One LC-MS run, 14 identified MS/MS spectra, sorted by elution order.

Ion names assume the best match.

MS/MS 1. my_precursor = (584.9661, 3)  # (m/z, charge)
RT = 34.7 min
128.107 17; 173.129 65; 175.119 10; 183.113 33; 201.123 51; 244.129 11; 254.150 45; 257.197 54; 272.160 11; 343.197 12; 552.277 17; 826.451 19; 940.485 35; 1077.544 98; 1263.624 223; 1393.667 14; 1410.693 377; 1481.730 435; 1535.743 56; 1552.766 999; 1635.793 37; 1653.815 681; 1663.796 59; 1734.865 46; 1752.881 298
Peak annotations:
1552.77 y12
1653.82 y13
1481.73 y11
1410.69 y10
1752.88 parent
1263.62 y9
1077.54 y8
173.13 a2
1535.74 y12-NH3
201.12 b2
254.15 b3-H2O
1635.79 y13-H2O
940.49 y7
183.11 b2-H2O
826.45 y6
1393.67 y10-NH3
343.20 b4
244.13 int. TAA
272.16 b3
175.12 y1
Top candidate: VTAAFWHNPRNHFR
Estimated probability: 99%
Formula: C81H113N27O18
Monoisotopic mass: 1751.8757 Da
Precursor mass error: +0.4 ppm
Cleavages seen: 9 of 13

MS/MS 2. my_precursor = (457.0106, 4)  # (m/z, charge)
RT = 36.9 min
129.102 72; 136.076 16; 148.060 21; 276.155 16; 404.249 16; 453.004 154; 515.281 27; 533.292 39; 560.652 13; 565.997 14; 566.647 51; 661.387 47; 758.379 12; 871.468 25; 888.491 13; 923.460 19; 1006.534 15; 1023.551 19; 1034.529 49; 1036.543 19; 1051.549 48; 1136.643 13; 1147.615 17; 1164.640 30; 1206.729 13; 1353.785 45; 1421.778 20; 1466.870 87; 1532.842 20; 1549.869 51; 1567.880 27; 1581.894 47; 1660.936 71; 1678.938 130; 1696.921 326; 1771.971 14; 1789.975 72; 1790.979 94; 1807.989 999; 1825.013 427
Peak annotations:
1825.01 parent
1696.92 y13
1466.87 y11
1660.94 b13-NH3
1549.87 b12
1034.53 b8-NH3
1051.55 b8
661.39 y5
1581.89 y12
1353.79 y10
533.29 y4
1164.64 b9
515.28 y4-H2O
871.47 b7-NH3
148.06 y1
1421.78 b11
1532.84 b12-NH3
1147.62 b9-NH3
276.16 y2
404.25 y3
136.08 immonium Y
1136.64 a9
888.49 b7
758.38 b6-NH3
Top candidate: KDDIFRIYIKEKKE
Estimated probability: 99%
Formula: C84H137N21O24
Monoisotopic mass: 1824.0145 Da
Precursor mass error: -0.7 ppm
Cleavages seen: 11 of 13

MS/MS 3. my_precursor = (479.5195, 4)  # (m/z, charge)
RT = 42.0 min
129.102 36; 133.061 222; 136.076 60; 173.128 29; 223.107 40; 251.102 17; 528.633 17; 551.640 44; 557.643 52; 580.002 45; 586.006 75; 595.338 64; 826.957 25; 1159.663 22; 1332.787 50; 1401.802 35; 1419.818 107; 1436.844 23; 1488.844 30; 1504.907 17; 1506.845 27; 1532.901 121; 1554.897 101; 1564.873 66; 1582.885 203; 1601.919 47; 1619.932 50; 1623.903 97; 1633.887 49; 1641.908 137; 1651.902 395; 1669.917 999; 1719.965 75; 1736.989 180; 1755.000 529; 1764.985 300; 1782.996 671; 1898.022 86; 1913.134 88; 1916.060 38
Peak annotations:
1669.92 b14
1783.00 b15
1755.00 a15
1651.90 b14-H2O
1764.99 b15-H2O
133.06 y1
1582.89 b13
1419.82 b12
1554.90 a13
1564.87 b13-H2O
136.08 immonium Y
1332.79 b11
223.11 int. SY-CO
1401.80 b12-H2O
251.10 int. SY
Top candidate: EARAFVRKFKVSYSLN
Estimated probability: 90%
Formula: C88H139N25O23
Monoisotopic mass: 1914.0476 Da
Precursor mass error: +0.7 ppm
Cleavages seen: 5 of 15

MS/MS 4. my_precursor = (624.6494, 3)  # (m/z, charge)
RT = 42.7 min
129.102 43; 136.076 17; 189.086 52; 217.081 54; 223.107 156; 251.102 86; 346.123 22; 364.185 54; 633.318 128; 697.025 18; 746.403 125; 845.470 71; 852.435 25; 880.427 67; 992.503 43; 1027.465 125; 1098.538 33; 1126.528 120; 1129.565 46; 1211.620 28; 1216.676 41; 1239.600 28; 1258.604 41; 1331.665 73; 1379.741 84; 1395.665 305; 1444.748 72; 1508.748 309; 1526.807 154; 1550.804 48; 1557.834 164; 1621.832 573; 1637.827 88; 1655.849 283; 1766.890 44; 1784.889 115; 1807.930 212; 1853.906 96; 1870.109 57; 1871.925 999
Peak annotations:
1871.93 parent
1621.83 y13
1508.75 y12
1395.67 y11
1557.83 y13-CH4SO
223.11 a2
633.32 y5
746.40 y6
1027.47 b8
1126.53 b9
1784.89 y14
251.10 b2
1331.67 y11-CH4SO
1444.75 y12-CH4SO
845.47 y7
880.43 b7
217.08 int. TD
364.19 b3
189.09 int. TD-CO
1129.57 y9
1766.89 y14-H2O
992.50 y8
1258.60 y10
1098.54 a9
852.44 a7
136.08 immonium Y
Top candidate: SYLIHEHM[Oxidation]VITDRIE
Estimated probability: 99%
Formula: C82H130N22O26S
Monoisotopic mass: 1870.9247 Da
Precursor mass error: +0.9 ppm
Cleavages seen: 10 of 14

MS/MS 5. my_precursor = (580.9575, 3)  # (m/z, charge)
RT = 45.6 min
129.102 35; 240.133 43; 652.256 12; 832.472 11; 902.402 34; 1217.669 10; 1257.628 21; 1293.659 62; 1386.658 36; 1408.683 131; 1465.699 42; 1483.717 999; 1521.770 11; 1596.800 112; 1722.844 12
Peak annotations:
1483.72 y13
1596.80 y14
240.13 b3-H2O
1465.70 y13-H2O
1386.66 y12
902.40 y8
1257.63 y11
652.26 y6
Top candidate: GSLPENLKHLKDSMDG
Estimated probability: 90%
Formula: C73H121N21O26S
Monoisotopic mass: 1739.8512 Da
Precursor mass error: -0.3 ppm
Cleavages seen: 6 of 15

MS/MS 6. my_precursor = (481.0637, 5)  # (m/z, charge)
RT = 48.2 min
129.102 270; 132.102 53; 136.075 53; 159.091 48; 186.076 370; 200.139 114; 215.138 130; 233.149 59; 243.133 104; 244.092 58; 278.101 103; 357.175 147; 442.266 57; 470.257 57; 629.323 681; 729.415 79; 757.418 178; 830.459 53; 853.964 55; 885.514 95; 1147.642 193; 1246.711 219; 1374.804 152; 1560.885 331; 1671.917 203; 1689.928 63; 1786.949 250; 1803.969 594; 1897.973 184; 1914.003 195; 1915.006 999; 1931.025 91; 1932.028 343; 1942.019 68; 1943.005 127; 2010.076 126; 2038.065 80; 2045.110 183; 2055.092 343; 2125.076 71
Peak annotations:
1915.01 y15-NH3
629.32 y5
1803.97 y14
1932.03 y15
1560.89 y12
1786.95 y14-NH3
1246.71 y10
1671.92 y13-H2O
1914.00 y15-H2O
1147.64 y9
2045.11 y16
757.42 y6
1374.80 y11
357.18 b3
215.14 a2
243.13 b2
885.51 y7
1689.93 y13
244.09 int. EN
442.27 a4
470.26 b4
136.08 immonium Y
159.09 immonium W
Top candidate: IENIQNEWKVYVKKPLDRE
Estimated probability: 99%
Formula: C109H173N29O32
Monoisotopic mass: 2400.2801 Da
Precursor mass error: +0.8 ppm
Cleavages seen: 12 of 18

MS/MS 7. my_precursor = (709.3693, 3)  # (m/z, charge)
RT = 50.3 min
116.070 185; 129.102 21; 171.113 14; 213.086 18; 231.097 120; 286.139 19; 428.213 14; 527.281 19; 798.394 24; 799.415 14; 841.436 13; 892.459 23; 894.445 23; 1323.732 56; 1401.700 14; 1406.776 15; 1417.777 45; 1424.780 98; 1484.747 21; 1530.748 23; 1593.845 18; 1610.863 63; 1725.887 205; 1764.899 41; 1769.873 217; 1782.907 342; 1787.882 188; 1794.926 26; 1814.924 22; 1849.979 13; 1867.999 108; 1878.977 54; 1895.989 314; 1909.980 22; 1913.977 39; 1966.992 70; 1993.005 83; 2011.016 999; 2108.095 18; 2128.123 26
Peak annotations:
2011.02 b18
1782.91 b16
1895.99 b17
1725.89 b15
116.07 y1
231.10 y2
1868.00 a17
1424.78 b13
1993.01 b18-H2O
1610.86 b14
1323.73 b12
1878.98 b17-NH3
1764.90 b16-H2O
1909.98 y17-H2O
527.28 b5
286.14 int. PTS
1593.85 b14-NH3
213.09 y2-H2O
1406.78 b13-H2O
171.11 a2
428.21 b4
841.44 y15-NH3^2
Top candidate: TPTQVKNRPTSITWDGLDP
Estimated probability: 99%
Formula: C93H148N26O31
Monoisotopic mass: 2125.0804 Da
Precursor mass error: +2.7 ppm
Cleavages seen: 9 of 18

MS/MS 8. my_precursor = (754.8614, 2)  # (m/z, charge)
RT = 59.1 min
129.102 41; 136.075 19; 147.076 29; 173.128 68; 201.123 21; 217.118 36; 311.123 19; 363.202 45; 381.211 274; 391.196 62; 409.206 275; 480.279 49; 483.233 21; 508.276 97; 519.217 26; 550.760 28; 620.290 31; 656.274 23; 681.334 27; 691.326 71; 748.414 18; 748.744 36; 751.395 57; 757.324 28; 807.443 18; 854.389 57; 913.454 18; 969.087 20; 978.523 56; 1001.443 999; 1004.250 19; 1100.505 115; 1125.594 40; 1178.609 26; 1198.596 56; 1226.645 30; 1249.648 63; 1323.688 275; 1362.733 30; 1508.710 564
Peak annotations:
1001.44 y8
1508.71 parent
409.21 b4
381.21 a4
1100.51 y9
508.28 b5
691.33 int. PFTHHA
173.13 int. SI-CO
391.20 b4-H2O
1198.60 b11
480.28 a5
620.29 int. PFTHH
550.76 y9^2
757.32 y6
681.33 b12^2
519.22 y4
656.27 y5
483.23 int. PFTH
201.12 int. SI
136.08 immonium Y
311.12 y2
Top candidate: [Gln->pyro-Glu]-QPSIVPFTHHAYE
Estimated probability: 99%
Formula: C71H97N17O20
Monoisotopic mass: 1507.7096 Da
Precursor mass error: -0.9 ppm
Cleavages seen: 7 of 12

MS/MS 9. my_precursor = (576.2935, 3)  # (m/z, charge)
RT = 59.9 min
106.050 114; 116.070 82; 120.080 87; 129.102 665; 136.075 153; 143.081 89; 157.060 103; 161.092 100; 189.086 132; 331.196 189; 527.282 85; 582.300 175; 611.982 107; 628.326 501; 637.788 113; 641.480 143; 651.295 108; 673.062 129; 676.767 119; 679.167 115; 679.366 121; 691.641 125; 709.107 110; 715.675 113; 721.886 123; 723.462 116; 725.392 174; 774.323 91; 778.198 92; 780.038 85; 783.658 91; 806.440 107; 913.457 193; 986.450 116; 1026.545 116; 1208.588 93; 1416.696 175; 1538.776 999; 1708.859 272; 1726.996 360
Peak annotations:
1538.78 y14
129.10 y1-H2O
628.33 y6
913.46 y9
331.20 y3
582.30 y11^2
189.09 b2
986.45 b9
1026.55 y10
161.09 a2
120.08 immonium F
Top candidate: STDFLHLGDLPAEPSK
Estimated probability: 90%
Formula: C77H119N19O26
Monoisotopic mass: 1725.8574 Da
Precursor mass error: +0.8 ppm
Cleavages seen: 7 of 15

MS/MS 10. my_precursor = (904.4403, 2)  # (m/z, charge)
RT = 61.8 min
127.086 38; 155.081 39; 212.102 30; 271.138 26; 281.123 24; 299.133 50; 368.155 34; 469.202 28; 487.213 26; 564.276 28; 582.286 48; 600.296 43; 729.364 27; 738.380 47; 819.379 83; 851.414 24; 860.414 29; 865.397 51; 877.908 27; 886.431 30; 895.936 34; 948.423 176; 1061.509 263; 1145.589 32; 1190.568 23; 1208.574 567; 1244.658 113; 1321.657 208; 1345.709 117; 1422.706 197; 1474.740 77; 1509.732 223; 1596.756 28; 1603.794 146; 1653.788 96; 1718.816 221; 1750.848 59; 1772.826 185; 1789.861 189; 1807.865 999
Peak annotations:
1807.87 parent
1208.57 y10
1061.51 y9
1509.73 y13
1718.82 b16
1321.66 y11
1422.71 y12
948.42 y8
1603.79 b15
1345.71 b13
1244.66 b12
1653.79 y15
819.38 y7
1474.74 b14
1750.85 y16
299.13 b4
582.29 b7-H2O
600.30 b7
155.08 b2
127.09 a2
368.16 b5-H2O
1145.59 b11
212.10 b3
469.20 b6-H2O
1596.76 y14
271.14 a4
487.21 b6
281.12 b4-H2O
1190.57 y10-H2O
Top candidate: GPGSSTLFIERVTEEDA
Estimated probability: 99%
Formula: C77H122N20O30
Monoisotopic mass: 1806.8636 Da
Precursor mass error: +1.4 ppm
Cleavages seen: 16 of 16

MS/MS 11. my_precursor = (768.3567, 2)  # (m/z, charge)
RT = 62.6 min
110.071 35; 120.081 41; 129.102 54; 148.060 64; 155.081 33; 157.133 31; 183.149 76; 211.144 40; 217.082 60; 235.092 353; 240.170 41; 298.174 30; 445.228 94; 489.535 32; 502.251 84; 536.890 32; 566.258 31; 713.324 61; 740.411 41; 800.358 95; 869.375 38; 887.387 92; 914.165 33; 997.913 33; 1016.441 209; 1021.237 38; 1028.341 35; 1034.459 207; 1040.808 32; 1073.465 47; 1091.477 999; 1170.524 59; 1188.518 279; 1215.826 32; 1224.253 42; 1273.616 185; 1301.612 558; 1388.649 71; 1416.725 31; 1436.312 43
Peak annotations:
1091.48 b10
1301.61 b12
235.09 y2
1188.52 b11
1016.44 b9-H2O
1034.46 b9
1273.62 a12
800.36 b7
445.23 y4
887.39 b8
502.25 y5
183.15 int. PI-CO
1388.65 b13
148.06 y1
713.32 b6
217.08 y2-H2O
1170.52 b11-H2O
1073.47 b10-H2O
120.08 immonium F
211.14 int. PI
869.38 b8-H2O
110.07 immonium H
155.08 int. GP
157.13 a2
566.26 b5
298.17 int. PIS
Top candidate: ALEDHFSSFGPISE
Estimated probability: 99%
Formula: C69H98N16O24
Monoisotopic mass: 1534.6940 Da
Precursor mass error: +3.2 ppm
Cleavages seen: 9 of 13

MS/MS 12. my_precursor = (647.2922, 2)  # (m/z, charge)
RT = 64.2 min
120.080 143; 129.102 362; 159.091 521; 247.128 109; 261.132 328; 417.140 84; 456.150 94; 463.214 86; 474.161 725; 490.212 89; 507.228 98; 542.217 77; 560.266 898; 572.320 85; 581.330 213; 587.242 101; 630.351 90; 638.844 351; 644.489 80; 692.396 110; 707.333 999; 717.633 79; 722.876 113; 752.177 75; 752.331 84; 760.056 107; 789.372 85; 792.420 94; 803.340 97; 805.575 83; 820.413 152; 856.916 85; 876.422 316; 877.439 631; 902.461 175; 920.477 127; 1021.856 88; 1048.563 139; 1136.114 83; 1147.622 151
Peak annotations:
707.33 y7
560.27 y6
474.16 b4
877.44 y9
159.09 immonium W
820.41 y8
120.08 immonium F
587.24 b5
456.15 b4-H2O
463.21 y5
417.14 b3
Top candidate: DDWGIFPKDGSG
Estimated probability: 90%
Formula: C58H80N14O20
Monoisotopic mass: 1292.5673 Da
Precursor mass error: +1.9 ppm
Cleavages seen: 5 of 11

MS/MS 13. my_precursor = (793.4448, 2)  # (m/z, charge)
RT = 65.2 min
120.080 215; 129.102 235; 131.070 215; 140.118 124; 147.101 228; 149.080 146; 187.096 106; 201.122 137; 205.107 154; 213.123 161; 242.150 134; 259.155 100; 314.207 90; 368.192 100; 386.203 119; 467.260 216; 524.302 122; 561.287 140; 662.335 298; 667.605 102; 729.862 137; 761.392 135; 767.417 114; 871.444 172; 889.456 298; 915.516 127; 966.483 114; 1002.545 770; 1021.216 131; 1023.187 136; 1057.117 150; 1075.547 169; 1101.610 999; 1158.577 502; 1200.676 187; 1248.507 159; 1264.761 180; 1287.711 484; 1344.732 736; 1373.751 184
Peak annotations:
1101.61 y10
1002.55 y9
1344.73 y13
1287.71 y12
889.46 y8
662.34 y6
467.26 b6-H2O
1200.68 y11
871.44 y8-H2O
561.29 y5
201.12 int. VT
761.39 y7
242.15 b3
386.20 b5
368.19 b5-H2O
Top candidate: AAVGSVVLQVTALDKD
Estimated probability: 99%
Formula: C69H120N18O24
Monoisotopic mass: 1584.8723 Da
Precursor mass error: +1.7 ppm
Cleavages seen: 9 of 15

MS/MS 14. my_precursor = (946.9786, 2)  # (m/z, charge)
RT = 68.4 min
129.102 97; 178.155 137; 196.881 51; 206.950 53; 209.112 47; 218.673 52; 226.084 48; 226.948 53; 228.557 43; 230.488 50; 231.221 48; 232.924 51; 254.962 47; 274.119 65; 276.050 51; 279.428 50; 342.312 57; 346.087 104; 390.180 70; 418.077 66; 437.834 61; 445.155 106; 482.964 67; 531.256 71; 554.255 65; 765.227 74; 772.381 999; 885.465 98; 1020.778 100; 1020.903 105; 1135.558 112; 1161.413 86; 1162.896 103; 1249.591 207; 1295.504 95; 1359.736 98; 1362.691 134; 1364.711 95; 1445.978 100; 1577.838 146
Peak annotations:
772.38 y7
1249.59 y11
1362.69 y12
1135.56 y10
885.47 y8
531.26 b6
274.12 b3
Top candidate: AMAGSILNSYIPLDKEGN
Estimated probability: 90%
Formula: C82H133N21O28S
Monoisotopic mass: 1891.9350 Da
Precursor mass error: +4.1 ppm
Cleavages seen: 6 of 17

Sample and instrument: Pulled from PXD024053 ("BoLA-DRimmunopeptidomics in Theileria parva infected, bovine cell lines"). Taxon: Bos taurus. Enzyme field: none; sample not digested.